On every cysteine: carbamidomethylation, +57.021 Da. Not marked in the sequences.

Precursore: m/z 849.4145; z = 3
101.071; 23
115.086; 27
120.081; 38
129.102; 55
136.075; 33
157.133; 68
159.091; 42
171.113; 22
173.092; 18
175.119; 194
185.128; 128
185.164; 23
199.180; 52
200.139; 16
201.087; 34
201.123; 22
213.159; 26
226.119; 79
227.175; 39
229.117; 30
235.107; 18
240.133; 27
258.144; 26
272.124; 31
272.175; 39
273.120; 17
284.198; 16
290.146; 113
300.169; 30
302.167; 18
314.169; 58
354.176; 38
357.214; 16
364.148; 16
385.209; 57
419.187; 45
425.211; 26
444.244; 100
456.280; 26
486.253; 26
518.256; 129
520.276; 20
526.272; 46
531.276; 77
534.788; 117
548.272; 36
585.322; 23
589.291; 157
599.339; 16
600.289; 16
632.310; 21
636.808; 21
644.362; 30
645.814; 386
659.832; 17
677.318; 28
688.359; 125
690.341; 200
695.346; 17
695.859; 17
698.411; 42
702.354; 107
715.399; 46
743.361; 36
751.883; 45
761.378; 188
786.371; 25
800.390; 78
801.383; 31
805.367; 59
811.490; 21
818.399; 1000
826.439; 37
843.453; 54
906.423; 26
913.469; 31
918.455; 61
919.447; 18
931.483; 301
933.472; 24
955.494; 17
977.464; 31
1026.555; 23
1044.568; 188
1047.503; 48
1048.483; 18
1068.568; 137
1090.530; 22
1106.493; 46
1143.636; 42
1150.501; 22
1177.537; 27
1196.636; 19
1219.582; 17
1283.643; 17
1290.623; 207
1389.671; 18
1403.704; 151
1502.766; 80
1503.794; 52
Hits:
1. WLWNWFCGLSGAPQQALSPAEK: 99%
Calculated monoisotopic mass: 2545.2213 Da
Precursor mass error: +0.2 ppm
Intensity explained: 16%
Protein match: Sodium/glucose cotransporter 4 (Slc5a9, Q8VDT1)
Position in protein: 625-646
Taxon: Mus musculus
Neutral mass: 2545.222 Da
Order not shown by the fragments: W1-L2, F6-G8, G11-A12, P13-Q14, P19-K22
Labelled peaks:
m/z 444.244: y(4)
m/z 531.276: y(5)
m/z 644.362: y(6)
m/z 715.399: y(7)
m/z 843.453: y(8)
m/z 1068.568: y(10)
m/z 534.788: y(10)^2
m/z 1196.636: y(12)
m/z 1283.643: y(13)
m/z 300.169: b(2)
m/z 486.253: b(3)
m/z 600.289: b(4)
m/z 786.371: b(5)
m/z 1150.501: b(8)
m/z 129.102: y(1)-18
m/z 258.144: y(2)-18
m/z 314.169: y(6)-17^2
m/z 826.439: y(8)-17
m/z 526.272: y(10)-17^2
m/z 272.175: a(2)
m/z 101.071: Q immonium
m/z 120.081: F immonium
m/z 159.091: W immonium
Likely interfering peptide: LAEAYEQIEKDLVLLGATAVEDR (3+, m/z 849.45): y(1) 175.119, b(2) 185.128, y(2) 290.146, b(4) 385.209, y(3) 419.187, y(4) 518.256, b(5) 548.272, y(5) 589.291, b(6) 677.318, y(6) 690.341, y(7) 761.378, b(7) 805.367, y(8) 818.399, b(8) 918.455, y(9) 931.483, y(10) 1044.568, b(9) 1047.503, y(11) 1143.636, b(11) 1290.623, b(12) 1403.704, b(13) 1502.766

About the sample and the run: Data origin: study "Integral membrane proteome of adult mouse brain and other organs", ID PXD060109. The sample was obtained from Mus musculus. Label-free quantitative proteomics of integral membrane fractions from brain and other organs of adult wild-type mice, used to compare the abundance of calcium transport systems (PMCA, NCX, SERCA) across tissues. There is one run per tissue. Sample details: genotype: wild type; material: kidney; extract: integral membrane fraction (carbonate-extracted); time: adult. The protease used was trypsin.